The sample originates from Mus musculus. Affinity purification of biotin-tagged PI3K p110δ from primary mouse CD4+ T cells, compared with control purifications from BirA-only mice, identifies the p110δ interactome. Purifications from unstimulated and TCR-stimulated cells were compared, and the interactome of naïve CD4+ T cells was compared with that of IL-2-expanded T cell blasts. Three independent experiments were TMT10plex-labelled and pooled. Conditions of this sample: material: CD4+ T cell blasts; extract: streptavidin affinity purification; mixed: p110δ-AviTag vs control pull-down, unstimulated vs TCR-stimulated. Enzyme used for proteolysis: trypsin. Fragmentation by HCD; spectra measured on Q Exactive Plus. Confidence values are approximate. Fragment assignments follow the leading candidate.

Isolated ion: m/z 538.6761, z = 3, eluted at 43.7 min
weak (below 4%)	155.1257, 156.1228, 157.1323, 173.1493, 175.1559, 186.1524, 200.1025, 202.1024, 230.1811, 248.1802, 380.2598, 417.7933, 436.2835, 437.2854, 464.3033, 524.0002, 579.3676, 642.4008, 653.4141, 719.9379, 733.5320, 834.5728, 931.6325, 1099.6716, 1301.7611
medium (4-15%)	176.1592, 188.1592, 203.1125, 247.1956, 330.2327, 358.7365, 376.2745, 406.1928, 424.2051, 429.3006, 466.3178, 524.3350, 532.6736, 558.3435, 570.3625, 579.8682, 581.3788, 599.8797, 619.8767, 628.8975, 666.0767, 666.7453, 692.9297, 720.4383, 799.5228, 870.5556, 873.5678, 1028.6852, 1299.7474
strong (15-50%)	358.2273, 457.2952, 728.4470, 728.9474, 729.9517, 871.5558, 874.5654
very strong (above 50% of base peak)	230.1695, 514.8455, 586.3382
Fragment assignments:
y1 +K[TMT6plex] 376.2745
y2 +K[TMT6plex] 733.5320
y3 +T 834.5728
y3++ 417.7933
y4 +P 931.6325
y4++ 466.3178
y5 +P 1028.6852
y5++ 514.8455
y6++ +E 579.3676
y7++ +V 628.8975
b1 +[TMT6plex]-Q 358.2273
b2 +V 457.2952
b3 +E 586.3382
b7++ 619.8767
y6-H2O++ 570.3625
a1 330.2327
a2 429.3006
a3 558.3435
parent-H2O+++ 532.6736
int PPTK[TMT6plex] 653.4141
cleaved tag 230.1695
Peptide call: [TMT6plex]-QVEPPTK[TMT6plex]K[TMT6plex] 99%
Mods: a TMT 6/10/11-plex tag on the N-terminus, a TMT 6/10/11-plex tag on K7 and a TMT 6/10/11-plex tag on K8
Molecular formula: C65[13C]12H131N14[15N]3O19
Calculated monoisotopic mass: 1613.0121 Da
Error: -3.5 ppm
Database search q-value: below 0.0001
Organism: Mus musculus